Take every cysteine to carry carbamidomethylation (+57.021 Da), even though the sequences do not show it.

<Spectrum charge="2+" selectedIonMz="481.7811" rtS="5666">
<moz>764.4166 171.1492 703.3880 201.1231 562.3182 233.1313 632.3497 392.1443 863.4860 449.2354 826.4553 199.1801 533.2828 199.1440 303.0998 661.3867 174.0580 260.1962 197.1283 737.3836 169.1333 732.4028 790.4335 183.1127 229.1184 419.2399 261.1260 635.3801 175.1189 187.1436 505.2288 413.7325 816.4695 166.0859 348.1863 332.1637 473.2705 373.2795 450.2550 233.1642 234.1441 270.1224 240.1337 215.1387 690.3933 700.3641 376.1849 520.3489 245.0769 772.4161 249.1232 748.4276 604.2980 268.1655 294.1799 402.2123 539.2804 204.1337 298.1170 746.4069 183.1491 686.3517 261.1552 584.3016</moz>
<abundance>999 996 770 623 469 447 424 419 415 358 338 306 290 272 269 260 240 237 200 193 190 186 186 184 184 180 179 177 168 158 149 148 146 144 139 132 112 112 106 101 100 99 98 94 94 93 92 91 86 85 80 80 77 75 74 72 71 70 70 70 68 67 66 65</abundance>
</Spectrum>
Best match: VVEDFILK
Conf.: very high, 99%
Mods: none
Elemental formula: C46H75N9O13
Error: -0.8 ppm
Matched intensity: 31%
Backbone bonds with an ion: 6 of 7
Source protein: Uncharacterized protein aq_2085 (aq_2085, O67858)
Residues: 57-64
Protein's organism: Aquifex aeolicus
Precursor neutral mass: 961.548 Da
Order taken from the database: L7-K8
Fragment assignments:
764.4166  y6
171.1492  a2
392.1443  int. EDF
863.4860  y7
199.1440  b2
260.1962  y2
635.3801  y5
505.2288  int. EDFI
473.2705  prec-17^2
373.2795  y3
376.1849  int. DFI
520.3489  y4
746.4069  y6-18

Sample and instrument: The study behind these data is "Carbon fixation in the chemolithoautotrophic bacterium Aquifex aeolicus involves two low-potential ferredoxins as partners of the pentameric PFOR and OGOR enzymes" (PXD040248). The sample derives from Aquifex aeolicus. Sample details: strain: VF5; material: cells; medium: SME mineral medium with thiosulfate under H2/CO2; time: late exponential phase; extract: total protein extract (5% SDS), S-Trap digestion. Proteins were proteolysed with trypsin. Instrument = Q Exactive; fragmentation = HCD.